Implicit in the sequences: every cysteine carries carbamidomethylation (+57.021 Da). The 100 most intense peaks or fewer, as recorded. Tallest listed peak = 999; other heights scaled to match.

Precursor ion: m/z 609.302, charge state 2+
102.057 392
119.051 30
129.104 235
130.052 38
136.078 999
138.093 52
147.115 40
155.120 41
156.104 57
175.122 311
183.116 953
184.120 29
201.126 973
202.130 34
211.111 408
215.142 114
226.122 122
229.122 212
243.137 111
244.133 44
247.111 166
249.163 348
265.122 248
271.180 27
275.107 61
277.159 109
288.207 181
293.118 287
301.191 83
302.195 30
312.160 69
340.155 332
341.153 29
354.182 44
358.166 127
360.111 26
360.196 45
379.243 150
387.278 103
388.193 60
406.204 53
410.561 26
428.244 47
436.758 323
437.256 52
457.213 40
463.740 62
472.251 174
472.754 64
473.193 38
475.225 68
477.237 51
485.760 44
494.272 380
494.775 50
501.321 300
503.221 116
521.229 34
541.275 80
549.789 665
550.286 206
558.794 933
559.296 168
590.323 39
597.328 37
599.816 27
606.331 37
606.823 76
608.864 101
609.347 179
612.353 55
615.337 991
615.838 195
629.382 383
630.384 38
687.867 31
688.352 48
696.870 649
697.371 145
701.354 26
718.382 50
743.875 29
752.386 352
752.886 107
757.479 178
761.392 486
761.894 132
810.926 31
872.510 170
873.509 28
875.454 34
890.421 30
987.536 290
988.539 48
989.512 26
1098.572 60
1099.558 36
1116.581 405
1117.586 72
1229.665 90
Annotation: 136.078 imm. Y, 102.057 imm. E, 129.104 y1-H2O, 472.251 y9^2+, 247.111 a2, 472.754 y9^2+ M+1, 463.740 y9-NH3^2+, 275.107 b2, 477.237 y5, 718.382 y7, 147.115 y1, 590.323 y6, 701.354 y7-NH3
Ranked matches:
1) (-17.03)-QYPQQLSGGEK, 90%
Elemental formula: C53H80N14O19
Source protein: ABC transporter ATP-binding protein (BTBSAS_10224, A0A1D2KCC4)
Species: Brochothrix thermosphacta
Residues whose order the peaks leave open: Q1-Y2, P3-Q4, S7-E10

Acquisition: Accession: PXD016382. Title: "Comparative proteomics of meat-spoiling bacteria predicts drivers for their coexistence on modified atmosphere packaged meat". Conditions of this sample: material: bacterial cells; medium: meat simulation medium; time: exponential growth phase. The proteins were cleaved with trypsin. The peptide ions were fragmented by HCD; the mass spectrometer was Q Exactive HF-X.